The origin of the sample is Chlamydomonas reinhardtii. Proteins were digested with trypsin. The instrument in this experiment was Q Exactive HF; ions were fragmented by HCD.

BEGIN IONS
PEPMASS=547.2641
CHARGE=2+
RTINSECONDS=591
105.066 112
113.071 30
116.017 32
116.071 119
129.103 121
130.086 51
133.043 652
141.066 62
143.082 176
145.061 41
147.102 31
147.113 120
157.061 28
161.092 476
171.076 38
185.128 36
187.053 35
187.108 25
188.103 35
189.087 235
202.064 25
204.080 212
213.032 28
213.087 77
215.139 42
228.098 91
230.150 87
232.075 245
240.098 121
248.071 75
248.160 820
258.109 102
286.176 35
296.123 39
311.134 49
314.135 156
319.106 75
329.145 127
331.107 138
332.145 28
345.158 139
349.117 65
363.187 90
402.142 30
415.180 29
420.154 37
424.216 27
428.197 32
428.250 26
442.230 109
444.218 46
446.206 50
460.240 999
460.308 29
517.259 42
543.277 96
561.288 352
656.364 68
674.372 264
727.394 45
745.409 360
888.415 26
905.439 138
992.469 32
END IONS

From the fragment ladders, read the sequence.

Converting the precursor at m/z 547.2641 (2+) to neutral mass gives 1092.514 Da.

y-ion ladder, read starting at the C-terminus, from H2O plus a proton (19.018):
y1 147.113: +128.095 = K
y2 248.160: +101.047 = T
y3 363.187: +115.027 = D
y4 460.240: +97.053 = P
y5 561.288: +101.048 = T
y6 674.372: +113.084 = L/I
y7 745.409: +71.037 = A
y8 905.439: +160.030 = C(+57.02)
y9 992.469: +87.030 = S
Taking the last y ion from MH+ leaves 101.05 = T

b series read N-terminus first; origin at a proton (1.007):
b2 189.087: +188.080 = a gap that fits G + M, or S + T (order open)
b3 349.117: +160.030 = C(+57.02)
b4 420.154: +71.037 = A

Peptide matched to the spectrum: TSC[Carbamidomethyl]ALTPDTK, computed mass 1092.512 Da. Note that the steps do not separate L from I.

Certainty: 99%
Fragment annotation:
460.240 → y4
248.160 → y2
133.043 → imm. C(cam)
161.092 → a2
745.409 → y7
561.288 → y5
674.372 → y6
232.075 → internal C[Carbamidomethyl]A
189.087 → b2
204.080 → internal C[Carbamidomethyl]A-CO
314.135 → internal TPD
345.158 → internal C[Carbamidomethyl]AL
331.107 → b3-H2O
905.439 → y8
129.103 → y1-H2O
147.113 → y1
442.230 → y4-H2O
543.277 → y5-H2O
363.187 → y3
230.150 → y2-H2O
213.087 → internal PD
319.106 → internal SC[Carbamidomethyl]A
248.071 → internal SC[Carbamidomethyl]
656.364 → y6-H2O
349.117 → b3
130.086 → y1-NH3
446.206 → internal C[Carbamidomethyl]ALT
444.218 → y8-H2O²⁺
727.394 → y7-H2O
215.139 → internal LT
296.123 → internal TPD-H2O
171.076 → b2-H2O
420.154 → b4
185.128 → internal AL
286.176 → internal ALT
992.469 → y9
402.142 → b4-H2O
415.180 → internal TPDT
888.415 → y8-NH3